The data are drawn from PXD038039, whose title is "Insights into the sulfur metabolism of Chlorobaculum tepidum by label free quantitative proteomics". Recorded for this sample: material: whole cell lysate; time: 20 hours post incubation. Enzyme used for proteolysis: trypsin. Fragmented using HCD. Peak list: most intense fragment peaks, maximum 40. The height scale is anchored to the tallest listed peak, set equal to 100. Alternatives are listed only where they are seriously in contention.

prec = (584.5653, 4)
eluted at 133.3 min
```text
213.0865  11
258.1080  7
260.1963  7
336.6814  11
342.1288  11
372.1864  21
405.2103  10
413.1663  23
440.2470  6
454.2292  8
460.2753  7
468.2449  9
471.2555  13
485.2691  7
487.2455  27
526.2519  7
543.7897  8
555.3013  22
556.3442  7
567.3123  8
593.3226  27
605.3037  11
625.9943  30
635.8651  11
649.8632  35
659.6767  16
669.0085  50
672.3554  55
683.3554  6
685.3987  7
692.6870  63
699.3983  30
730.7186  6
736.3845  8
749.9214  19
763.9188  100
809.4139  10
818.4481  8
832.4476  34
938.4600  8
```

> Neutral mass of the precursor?
It comes to 2334.232 Da, via (m/z − 1.00728) × 4.

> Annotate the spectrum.
260.20 y2 +LK; 460.28 y4 +EA; 672.36 y6 +PD; 336.68 y6++; 809.41 y7 +H; 405.21 y7++; 938.46 y8 +E; 605.30 b5; 487.25 b8++ +RPD; 543.79 b9++ +L; 593.32 b10++ +V; 649.86 b11++ +L; 699.40 b12++ +V; 763.92 b13++ +E; 832.45 b14++ +H; 555.30 b14+++; 625.99 b16+++ +PD; 669.01 b17+++ +E; 692.69 b18+++ +A; 213.09 int PD; 342.13 int PDE; 413.17 int PDEA; 526.25 int PDEAL

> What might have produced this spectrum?
RIYGDRPDLVLVEHPDEALK (confidence 99%)

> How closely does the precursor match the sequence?
The m/z should be 584.5656 in theory, so the error is -0.5 ppm.